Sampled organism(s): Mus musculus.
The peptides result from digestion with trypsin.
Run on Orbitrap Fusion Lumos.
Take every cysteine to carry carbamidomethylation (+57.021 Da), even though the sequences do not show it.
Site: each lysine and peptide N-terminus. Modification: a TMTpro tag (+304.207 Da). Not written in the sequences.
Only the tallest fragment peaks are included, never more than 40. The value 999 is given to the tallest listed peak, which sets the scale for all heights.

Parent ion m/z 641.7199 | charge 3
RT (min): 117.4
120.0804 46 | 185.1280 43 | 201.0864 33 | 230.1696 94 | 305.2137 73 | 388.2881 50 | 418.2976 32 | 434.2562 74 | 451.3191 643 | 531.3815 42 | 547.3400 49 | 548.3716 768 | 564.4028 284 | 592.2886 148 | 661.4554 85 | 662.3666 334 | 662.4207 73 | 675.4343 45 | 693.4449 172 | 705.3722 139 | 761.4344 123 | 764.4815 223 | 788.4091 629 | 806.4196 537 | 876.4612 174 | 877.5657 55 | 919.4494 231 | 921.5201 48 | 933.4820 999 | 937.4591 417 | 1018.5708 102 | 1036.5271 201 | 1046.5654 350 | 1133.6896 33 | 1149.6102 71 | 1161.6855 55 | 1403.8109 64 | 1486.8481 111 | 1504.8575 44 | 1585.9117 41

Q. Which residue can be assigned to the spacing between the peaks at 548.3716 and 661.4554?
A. That is a gap of 113.0838, so it matches leucine or isoleucine (L/I) (residue mass 113.0841).

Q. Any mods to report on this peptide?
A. No.

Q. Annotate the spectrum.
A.
mz,ion
451.3191,y1 +K
548.3716,y2 +P
661.4554,y3 +L
592.2886,b3 +GDD
705.3722,b4 +I
806.4196,b5 +T
937.4591,b6 +M
1036.5271,b7 +V
1149.6102,b8 +L
788.4091,b5-H2O
919.4494,b6-H2O
305.2137,cleaved tag

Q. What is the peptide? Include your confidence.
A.
- GDDITMVLILPK (confidence 0.99)
Probably co-isolated: ELDVDGIIAEIK/3 at m/z 641.71, with b2 547.3400, y2 564.4028, b3 662.3666, y3 693.4449, b4 761.4344, y4 764.4815, b5 876.4612, y5 877.5657, b6 933.4820, b7 1046.5654